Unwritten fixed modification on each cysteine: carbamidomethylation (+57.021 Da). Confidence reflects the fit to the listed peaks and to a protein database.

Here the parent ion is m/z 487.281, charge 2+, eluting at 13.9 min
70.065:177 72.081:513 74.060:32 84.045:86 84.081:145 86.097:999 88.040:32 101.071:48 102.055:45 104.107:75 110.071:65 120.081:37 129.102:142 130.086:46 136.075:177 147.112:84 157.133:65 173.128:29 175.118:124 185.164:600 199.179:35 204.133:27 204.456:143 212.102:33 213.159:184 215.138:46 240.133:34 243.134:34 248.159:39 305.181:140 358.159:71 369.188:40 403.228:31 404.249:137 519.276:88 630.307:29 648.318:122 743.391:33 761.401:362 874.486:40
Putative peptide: VIIEN[+0.9840]VGTK
How sure: 99%
PTMs: deamidation on N5 | Share of listed intensity explained: 77% | Cleavages seen: 8 of 8 | Taxon: Mus musculus | Precursor neutral mass: 972.547 Da
Ions assigned:
m/z 147.11: y1+
m/z 248.16: y2+
m/z 305.18: y3+
m/z 404.25: y4+
m/z 519.28: y5+
m/z 648.32: y6+
m/z 761.40: y7+
m/z 874.49: y8+
m/z 213.16: b2+
m/z 129.10: y1-H2O+
m/z 130.09: y1-NH3+
m/z 630.31: y6-H2O+
m/z 743.39: y7-H2O+
m/z 185.16: a2+
m/z 215.14: int. IE-CO
m/z 243.13: int. IE
m/z 358.16: int. IEN[+0.9840]
m/z 72.08: immonium V
m/z 74.06: immonium T
m/z 84.05: immonium E-H2O
m/z 84.08: immonium K-NH3
m/z 86.10: immonium L/I
m/z 102.06: immonium E

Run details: Sample: Mus musculus. The sample: genotype: wild type; treatment: anti-MCCA antibody pull-down. The sample was digested using trypsin. Peptides were fragmented with HCD and the spectra were recorded on Q Exactive.